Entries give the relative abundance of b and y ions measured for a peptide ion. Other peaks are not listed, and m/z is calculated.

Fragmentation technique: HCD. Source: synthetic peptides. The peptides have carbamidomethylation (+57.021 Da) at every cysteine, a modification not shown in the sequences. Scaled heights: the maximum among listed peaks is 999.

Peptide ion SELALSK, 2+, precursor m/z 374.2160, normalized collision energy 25
147.113 60 y1
217.082 539 b2
234.145 250 y2
266.179 20 y5++
330.166 60 b3
347.229 160 y3
401.203 20 b4
418.266 340 y4
531.350 999 y5
660.393 90 y6

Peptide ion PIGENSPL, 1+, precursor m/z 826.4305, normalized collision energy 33
211.144 310 b2
229.155 999 y2
268.166 300 b3
316.187 180 y3
397.208 549 b4
430.230 30 y4
511.251 230 b5
598.283 539 b6
616.294 40 y6
695.336 80 b7
729.378 30 y7

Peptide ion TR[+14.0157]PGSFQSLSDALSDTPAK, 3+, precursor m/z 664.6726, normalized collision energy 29
147.113 30 y1
272.172 180 b2
315.203 300 y3
330.677 20 b6++
394.706 170 b7++
416.250 160 y4
438.222 360 b8++
494.764 270 b9++
513.278 110 b5
531.277 140 y5
538.280 160 b10++
595.794 260 b11++
618.309 500 y6
631.312 280 b12++
660.346 210 b6
687.854 90 b13++
731.393 440 y7
788.405 280 b7
802.430 360 y8
839.408 40 b16++
860.923 30 y17++
875.437 320 b8
917.457 450 y9
988.521 150 b9
1004.490 999 y10
1075.553 30 b10
1117.573 110 y11
1190.580 30 b11
1204.606 180 y12
1261.617 40 b12

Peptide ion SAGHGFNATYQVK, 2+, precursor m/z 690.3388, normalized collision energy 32
147.113 519 y1
159.076 90 b2
216.098 20 b3
246.181 500 y2
336.148 10 b7++
353.157 490 b4
371.667 30 b8++
374.240 210 y3
410.178 300 b5
422.191 60 b9++
503.723 60 b10++
537.303 260 y4
557.247 220 b6
567.752 80 b11++
582.793 609 y10++
611.304 360 y11++
617.286 30 b12++
638.351 160 y5
646.823 100 y12++
671.290 180 b7
709.388 140 y6
742.327 290 b8
823.431 270 y7
843.374 380 b9
970.499 250 y8
1006.438 300 b10
1027.521 999 y9
1134.496 360 b11
1164.580 30 y10
1221.601 60 y11
1233.565 110 b12

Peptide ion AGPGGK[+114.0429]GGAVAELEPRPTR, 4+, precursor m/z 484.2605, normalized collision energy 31
129.066 40 b2
175.119 30 y1
226.119 10 b3
283.140 10 b4
291.653 10 b6++
313.690 190 y5++
320.164 30 b7++
348.675 10 b8++
356.865 10 y9+++
373.219 10 y3
378.212 20 y6++
389.888 20 y10+++
434.754 140 y7++
499.275 260 y8++
532.294 60 y14+++
534.793 999 y9++
551.301 30 y15+++
570.308 20 y16+++
582.299 30 b6
584.328 250 y10++
587.308 10 b18+++
602.659 200 y17+++
619.846 50 y11++
621.666 60 y18+++
626.373 20 y5
639.321 140 b7
648.357 70 y12++
676.868 180 y13++
696.342 40 b8
767.379 100 b9
797.937 20 y14++
826.447 20 y15++
854.958 20 y16++

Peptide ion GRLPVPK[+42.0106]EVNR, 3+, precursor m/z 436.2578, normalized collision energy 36
175.119 130 y1
212.637 20 b4++
214.130 290 b2
289.162 60 y2
327.214 999 b3
344.193 10 y5++
388.230 180 y3
392.719 240 y6++
424.267 70 b4
517.273 370 y4
523.335 280 b5
687.378 350 y5
784.431 599 y6

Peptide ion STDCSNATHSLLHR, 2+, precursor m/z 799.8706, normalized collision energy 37
175.119 999 y1
189.087 230 b2
304.114 240 b3
312.178 400 y2
425.262 380 y3
538.346 200 y4
625.378 739 y5
648.317 150 y11++
665.220 90 b6
762.437 669 y6
863.485 669 y7
934.522 390 y8
1048.565 280 y9
1135.597 360 y10
1295.627 120 y11
1410.654 120 y12

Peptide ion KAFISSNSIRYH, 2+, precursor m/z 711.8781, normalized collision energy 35
156.077 250 y1
200.139 130 b2
319.140 80 y2
347.208 200 b3
438.720 20 y7++
460.292 130 b4
475.241 80 y3
482.236 40 y8++
538.778 20 y9++
547.324 20 b5
552.812 30 b10++
588.325 60 y4
612.312 50 y10++
634.343 30 b11++
647.831 30 y11++
675.357 90 y5
789.400 120 y6
835.431 10 b8
876.432 280 y7
963.464 999 y8
1076.548 370 y9
1104.616 20 b10
1223.617 280 y10
1267.679 10 b11
1294.654 180 y11

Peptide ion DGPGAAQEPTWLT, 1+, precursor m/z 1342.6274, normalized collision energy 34
120.066 90 y1
233.150 50 y2
270.108 30 b3
327.130 190 b4
398.167 799 b5
419.229 190 y3
469.204 639 b6
597.263 500 b7
617.329 999 y5
726.305 959 b8
746.372 70 y6
924.406 80 b10
1110.485 110 b11
1170.579 70 y11
1223.569 340 b12

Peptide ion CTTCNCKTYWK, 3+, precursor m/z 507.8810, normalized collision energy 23
147.113 70 y1
262.086 140 b2
333.192 30 y2
443.218 30 y6++
500.239 90 y7++
580.255 180 y8++
595.225 10 b9++
597.303 60 y4
630.779 999 y9++
681.302 250 y10++
688.265 20 b10++
725.398 20 y5
885.429 10 y6
999.472 20 y7
1189.443 20 b9

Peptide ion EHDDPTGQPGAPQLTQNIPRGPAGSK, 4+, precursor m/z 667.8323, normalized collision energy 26
147.113 20 y1
267.109 20 b2
348.135 20 b6++
376.646 20 b7++
382.136 10 b3
440.675 80 b8++
489.202 20 b9++
497.163 80 b4
516.278 50 y6
517.712 70 b10++
521.958 529 y15+++
545.637 30 y16+++
553.231 50 b11++
594.215 20 b5
596.995 649 y18+++
613.336 90 y12++
669.878 140 y13++
695.263 160 b6
733.907 70 y14++
752.285 60 b7
769.432 90 y8
782.434 999 y15++
817.952 70 y16++
846.463 90 y17++
880.343 400 b8
882.516 20 y9
894.989 589 y18++
996.559 20 y10
1034.417 20 b10
1105.454 100 b11
1124.617 10 y11
1225.665 20 y12
1338.749 20 y13

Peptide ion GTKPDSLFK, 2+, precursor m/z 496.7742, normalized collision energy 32
147.113 310 y1
159.076 60 b2
287.171 20 b3
294.181 320 y2
353.692 40 y6++
407.265 40 y3
417.740 150 y7++
468.263 30 y8++
494.297 180 y4
499.251 20 b5
586.283 40 b6
609.324 80 y5
699.367 90 b7
706.377 999 y6
834.472 80 y7
846.436 30 b8

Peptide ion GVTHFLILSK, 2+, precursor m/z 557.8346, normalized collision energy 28
147.113 260 y1
157.097 140 b2
234.145 500 y2
258.145 70 b3
347.229 230 y3
384.724 10 b7++
395.204 140 b4
429.266 539 y7++
460.313 120 y4
479.790 999 y8++
484.782 20 b9++
529.324 70 y9++
542.272 170 b5
573.397 170 y5
655.356 300 b6
720.465 549 y6
768.440 420 b7
857.524 320 y7
881.524 280 b8
958.572 290 y8
968.556 80 b9